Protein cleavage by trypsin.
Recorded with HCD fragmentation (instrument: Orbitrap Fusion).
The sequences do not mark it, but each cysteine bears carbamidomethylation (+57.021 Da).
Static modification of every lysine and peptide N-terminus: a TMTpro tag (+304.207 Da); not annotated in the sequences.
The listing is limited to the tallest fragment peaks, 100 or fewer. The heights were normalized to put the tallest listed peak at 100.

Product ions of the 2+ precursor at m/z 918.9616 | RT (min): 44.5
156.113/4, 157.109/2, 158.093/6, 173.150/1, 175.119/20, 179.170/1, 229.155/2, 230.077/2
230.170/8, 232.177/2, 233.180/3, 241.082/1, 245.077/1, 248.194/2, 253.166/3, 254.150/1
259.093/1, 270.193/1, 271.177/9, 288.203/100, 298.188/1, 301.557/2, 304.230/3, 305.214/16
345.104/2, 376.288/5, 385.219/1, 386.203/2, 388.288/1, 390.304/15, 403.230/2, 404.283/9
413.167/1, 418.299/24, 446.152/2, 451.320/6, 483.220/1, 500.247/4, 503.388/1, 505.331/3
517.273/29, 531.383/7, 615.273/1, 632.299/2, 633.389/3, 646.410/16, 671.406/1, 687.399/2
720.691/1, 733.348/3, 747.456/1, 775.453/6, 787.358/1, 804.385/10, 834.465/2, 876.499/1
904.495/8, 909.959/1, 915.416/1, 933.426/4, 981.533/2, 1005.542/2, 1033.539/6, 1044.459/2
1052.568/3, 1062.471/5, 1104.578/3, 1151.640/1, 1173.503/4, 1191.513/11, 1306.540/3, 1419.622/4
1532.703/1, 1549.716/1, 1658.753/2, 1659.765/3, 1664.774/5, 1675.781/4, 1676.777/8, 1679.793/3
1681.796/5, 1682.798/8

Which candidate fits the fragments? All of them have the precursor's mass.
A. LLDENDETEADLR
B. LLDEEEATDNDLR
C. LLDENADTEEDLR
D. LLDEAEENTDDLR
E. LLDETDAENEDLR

Choice B (LLDEEEATDNDLR). Tally of matched b and y ions: 12 for A, 20 for B, 12 for C, 14 for D and 13 for E.

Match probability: 99%
Interpreted peaks: 157.11 -> y1-H2O, 158.09 -> y1-NH3, 175.12 -> y1, 230.08 -> DN internal, 241.08 -> EE-H2O internal, 245.08 -> DE internal, 259.09 -> EE internal, 270.19 -> y2-H2O, 271.18 -> y2-NH3, 288.20 -> y2, 305.21 -> whole tag, 345.10 -> DND internal, 385.22 -> y3-H2O, 386.20 -> y3-NH3, 390.30 -> a1, 403.23 -> y3, 418.30 -> b1, 446.15 -> TDND internal, 500.25 -> y4-NH3, 503.39 -> a2, 517.27 -> y4, 531.38 -> b2, 615.27 -> y5-NH3, 632.30 -> y5, 646.41 -> b3, 733.35 -> y6, 747.46 -> a4, 775.45 -> b4, 787.36 -> y7-NH3, 804.39 -> y7, 876.50 -> a5, 904.50 -> b5, 909.96 -> p-H2O^2, 915.42 -> y8-H2O, 933.43 -> y8, 1005.54 -> a6, 1033.54 -> b6, 1044.46 -> y9-H2O, 1062.47 -> y9, 1104.58 -> b7, 1173.50 -> y10-H2O, 1191.51 -> y10, 1306.54 -> y11, 1419.62 -> y12, 1532.70 -> b11-NH3, 1549.72 -> b11